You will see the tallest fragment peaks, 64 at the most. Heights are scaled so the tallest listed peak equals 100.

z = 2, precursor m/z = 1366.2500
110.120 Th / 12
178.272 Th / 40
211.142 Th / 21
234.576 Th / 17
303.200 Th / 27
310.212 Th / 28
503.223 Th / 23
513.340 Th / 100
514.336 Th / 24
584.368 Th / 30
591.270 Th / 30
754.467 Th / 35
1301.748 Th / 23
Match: QYDLAIELENKLDGIYVGIAPLVGK - toss-up, 60%
Annotation: y5+ = 513.340 | y8+ = 754.467 | y6+ = 584.368 | b5+ = 591.270 | internal-PLV = 310.212 | y3+ = 303.200 | y13+ = 1301.748 | b4-NH3+ = 503.223 | internal-PL = 211.142

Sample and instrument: Experimental condition: organism: Saccharomyces cerevisiae. The enzyme used for digestion was trypsin. Spectra were acquired by HCD fragmentation.